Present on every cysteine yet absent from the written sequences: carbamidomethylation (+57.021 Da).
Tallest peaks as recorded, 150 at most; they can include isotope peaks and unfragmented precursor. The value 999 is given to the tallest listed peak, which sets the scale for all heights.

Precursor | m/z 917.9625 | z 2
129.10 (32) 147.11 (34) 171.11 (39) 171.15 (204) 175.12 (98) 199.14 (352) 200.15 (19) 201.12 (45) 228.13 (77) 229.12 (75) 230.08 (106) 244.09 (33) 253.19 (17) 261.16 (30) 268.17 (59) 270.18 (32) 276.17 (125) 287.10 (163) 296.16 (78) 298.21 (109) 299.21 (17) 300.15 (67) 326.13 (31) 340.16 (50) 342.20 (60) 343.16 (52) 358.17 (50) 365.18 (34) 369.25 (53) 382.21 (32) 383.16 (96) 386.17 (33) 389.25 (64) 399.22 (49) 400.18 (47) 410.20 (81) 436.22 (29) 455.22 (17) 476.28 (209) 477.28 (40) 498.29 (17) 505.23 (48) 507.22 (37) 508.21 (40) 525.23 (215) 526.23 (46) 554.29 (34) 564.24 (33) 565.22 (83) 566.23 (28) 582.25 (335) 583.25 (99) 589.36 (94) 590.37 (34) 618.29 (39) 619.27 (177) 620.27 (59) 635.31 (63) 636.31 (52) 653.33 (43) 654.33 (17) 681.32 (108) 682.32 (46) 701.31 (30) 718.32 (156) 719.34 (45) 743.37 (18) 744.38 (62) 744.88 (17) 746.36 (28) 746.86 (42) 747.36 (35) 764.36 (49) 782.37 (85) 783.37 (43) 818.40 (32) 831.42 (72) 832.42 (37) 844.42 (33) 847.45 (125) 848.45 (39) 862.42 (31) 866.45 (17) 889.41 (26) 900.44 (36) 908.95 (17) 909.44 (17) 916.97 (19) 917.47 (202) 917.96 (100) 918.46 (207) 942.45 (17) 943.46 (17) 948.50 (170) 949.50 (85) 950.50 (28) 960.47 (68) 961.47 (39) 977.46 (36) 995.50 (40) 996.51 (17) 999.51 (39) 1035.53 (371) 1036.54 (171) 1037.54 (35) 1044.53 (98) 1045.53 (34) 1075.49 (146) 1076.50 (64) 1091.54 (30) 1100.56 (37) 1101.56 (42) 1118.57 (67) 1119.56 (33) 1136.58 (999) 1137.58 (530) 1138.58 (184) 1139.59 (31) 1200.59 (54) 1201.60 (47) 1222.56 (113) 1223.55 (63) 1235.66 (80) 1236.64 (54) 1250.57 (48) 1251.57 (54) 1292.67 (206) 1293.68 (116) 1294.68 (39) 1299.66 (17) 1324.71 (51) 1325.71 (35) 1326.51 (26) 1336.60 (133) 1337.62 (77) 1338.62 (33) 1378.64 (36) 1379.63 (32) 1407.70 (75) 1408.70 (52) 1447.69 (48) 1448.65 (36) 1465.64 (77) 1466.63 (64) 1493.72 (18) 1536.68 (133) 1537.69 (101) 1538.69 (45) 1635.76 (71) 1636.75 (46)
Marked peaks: 175.12 y1, 201.12 internal VT, 228.13 internal IN, 230.08 internal ND, 276.17 y2, 287.10 internal NDG, 296.16 b3-NH3, 343.16 internal IND, 386.17 internal NDGV, 389.25 y3, 400.18 internal INDG, 410.20 b4-NH3, 476.28 y4, 477.28 y4 isotope, 525.23 b5-NH3, 526.23 b5-NH3 isotope, 582.25 b6-NH3, 583.25 b6-NH3 isotope, 589.36 y5, 590.37 y5 isotope, 681.32 b7-NH3, 682.32 b7-NH3 isotope, 782.37 b8-NH3, 783.37 b8-NH3 isotope, 844.42 y16-H2O 2+, 847.45 y7, 848.45 y7 isotope, 908.95 prec-NH3 2+, 948.50 y8, 949.50 y8 isotope, 950.50 y8 2nd isotope, 1035.53 y9, 1036.54 y9 isotope, 1037.54 y9 2nd isotope, 1118.57 y10-H2O, 1136.58 y10, 1137.58 y10 isotope, 1138.58 y10 2nd isotope, 1139.59 y10 3rd isotope, 1235.66 y11, 1292.67 y12, 1293.68 y12 isotope, 1294.68 y12 2nd isotope, 1407.70 y13, 1408.70 y13 isotope
Interpretation: QAINDGVTSTEELSITR isolated at M+1
Match probability: 85%
Lower-ranked matches: n/a
Mods: none; Monoisotopic mass: 1832.9116 Da; Bonds covered: 12 of 16; Source protein: Prospero homeobox protein 1 (PROX1, Q92786); Protein positions: 641-657; Neutral mass: 1833.910 Da (M+1 peak); Order not fixed by the main ion series: Q1-N4

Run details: This one is from Homo sapiens. Fragmentation: HCD.